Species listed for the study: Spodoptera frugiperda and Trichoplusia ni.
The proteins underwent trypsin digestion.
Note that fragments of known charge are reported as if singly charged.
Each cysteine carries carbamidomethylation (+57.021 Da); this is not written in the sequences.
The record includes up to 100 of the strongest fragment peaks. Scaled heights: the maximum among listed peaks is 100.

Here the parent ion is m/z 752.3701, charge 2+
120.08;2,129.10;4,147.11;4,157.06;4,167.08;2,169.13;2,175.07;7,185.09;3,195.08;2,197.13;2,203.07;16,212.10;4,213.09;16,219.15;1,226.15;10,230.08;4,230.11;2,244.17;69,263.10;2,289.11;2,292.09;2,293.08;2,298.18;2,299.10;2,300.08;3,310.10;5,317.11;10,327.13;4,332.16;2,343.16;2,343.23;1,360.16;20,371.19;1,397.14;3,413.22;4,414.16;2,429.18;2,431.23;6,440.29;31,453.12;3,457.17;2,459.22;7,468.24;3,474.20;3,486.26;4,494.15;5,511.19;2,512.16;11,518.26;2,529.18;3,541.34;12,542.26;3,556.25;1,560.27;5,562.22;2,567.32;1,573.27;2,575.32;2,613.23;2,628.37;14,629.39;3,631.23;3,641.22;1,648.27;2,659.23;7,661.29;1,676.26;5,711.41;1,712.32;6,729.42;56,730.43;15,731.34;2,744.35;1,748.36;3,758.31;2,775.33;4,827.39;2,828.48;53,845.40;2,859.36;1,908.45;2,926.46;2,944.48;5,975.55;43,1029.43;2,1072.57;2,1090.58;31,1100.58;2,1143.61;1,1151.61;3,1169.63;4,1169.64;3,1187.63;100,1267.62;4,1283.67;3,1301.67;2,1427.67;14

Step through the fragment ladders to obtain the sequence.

A neutral mass of 1502.726 Da follows from the precursor at m/z 752.3701 with charge 2+.

y series | from C-terminus | start H2O + H+ (19.018):
y1 147.11: +128.09 = K
y2 244.17: +97.06 = P
y3 343.23: +99.06 = V
y4 440.29: +97.06 = P
y5 541.34: +101.05 = T
y6 628.37: +87.03 = S
y7 729.42: +101.05 = T
y8 828.48: +99.06 = V
y9 975.55: +147.07 = F
y10 1090.58: +115.03 = D
y11 1187.63: +97.05 = P
y12 1301.67: +114.04 = N
How far from the last y ion to MH+? 202.06 = a gap that fits A + M, or D + S (order open)

b series, N-terminal end first, starting from the mass of a proton (1.007):
b2 203.07: +202.06 = a gap that fits A + M, or D + S (order open)
b3 317.11: +114.04 = N
b4 414.16: +97.05 = P
b6 676.26: +262.10 = a gap that fits D + F, or M + M (order open)
b7 775.33: +99.07 = V

Partial sequence: {202.06}NPDFVTSTPVPK.

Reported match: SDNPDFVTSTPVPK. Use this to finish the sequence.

202.06: SD, 202.059 by calculation
Calculated mass 1502.725 Da; observed 1502.726 Da.

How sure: 99%
Peak assignments: y1 +K (147.11) | y2 +P (244.17) | y3 +V (343.23) | y4 +P (440.29) | y5 +T (541.34) | y6 +S (628.37) | y7 +T (729.42) | y8 +V (828.48) | y9 +F (975.55) | y10 +D (1090.58) | y11 +P (1187.63) | y12 +N (1301.67) | b2 +SD (203.07) | b3 +N (317.11) | b4 +P (414.16) | b6 +DF (676.26) | b7 +V (775.33) | y1-18 (129.10) | y2-18 (226.15) | y7-18 (711.41) | y10-18 (1072.57) | y11-18 (1169.63) | y12-18 (1283.67) | b3-18 (299.10) | b3-17 (300.08) | b4-17 (397.14) | b5-17 (512.16) | b6-17 (659.23) | b8-17 (859.36) | a2 (175.07) | a3 (289.11) | internal-PV-28 (169.13) | internal-PD-28 (185.09) | internal-PV (197.13) | internal-NP (212.10) | internal-PD (213.09) | internal-DN (230.08) | internal-DF (263.10) | internal-TPV (298.18) | internal-DNP (327.13) | internal-PDF (360.16) | internal-PDFV (459.22) | internal-NPDF (474.20) | internal-PDFVT (560.27) | Imm-F (120.08)